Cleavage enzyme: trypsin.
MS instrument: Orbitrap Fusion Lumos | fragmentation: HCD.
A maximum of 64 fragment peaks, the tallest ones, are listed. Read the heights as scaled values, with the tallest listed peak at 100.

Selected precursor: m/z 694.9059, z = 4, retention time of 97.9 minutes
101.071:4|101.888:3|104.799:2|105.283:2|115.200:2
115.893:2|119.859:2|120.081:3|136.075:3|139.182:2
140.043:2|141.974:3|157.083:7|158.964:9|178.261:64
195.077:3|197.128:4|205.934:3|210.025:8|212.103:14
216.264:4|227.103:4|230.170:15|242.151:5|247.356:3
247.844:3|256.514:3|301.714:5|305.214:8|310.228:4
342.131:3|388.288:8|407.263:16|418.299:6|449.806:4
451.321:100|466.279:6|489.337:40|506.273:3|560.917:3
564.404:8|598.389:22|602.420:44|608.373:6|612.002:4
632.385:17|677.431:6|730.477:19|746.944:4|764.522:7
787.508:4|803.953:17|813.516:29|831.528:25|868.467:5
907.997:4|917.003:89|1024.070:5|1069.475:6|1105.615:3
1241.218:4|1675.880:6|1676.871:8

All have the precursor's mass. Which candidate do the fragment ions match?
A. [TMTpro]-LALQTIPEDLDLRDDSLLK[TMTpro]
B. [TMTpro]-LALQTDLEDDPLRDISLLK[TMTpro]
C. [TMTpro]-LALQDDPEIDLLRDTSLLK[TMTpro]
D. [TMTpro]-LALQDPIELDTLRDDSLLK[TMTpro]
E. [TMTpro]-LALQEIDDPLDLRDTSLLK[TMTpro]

A - [TMTpro]-LALQTIPEDLDLRDDSLLK[TMTpro]. For the b and y ions, the match counts are 12 for A, 9 for B, 8 for C, 9 for D and 8 for E.

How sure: confident
Interpreted peaks: imm Q 101.071; internal-PE 227.103; internal-LQ 242.151; cleaved tag 305.214; internal-PED 342.131; b_1 418.299; y_1 451.321; b_2 489.337; y_2 564.404; b_3 602.420; y_8 2+ 632.385; b_4 730.477; y_4 764.522; y_11 2+ 803.953; b_5-H2O 813.516; b_5 831.528; y_13-H2O 2+ 907.997; y_13 2+ 917.003; y_15 2+ 1024.070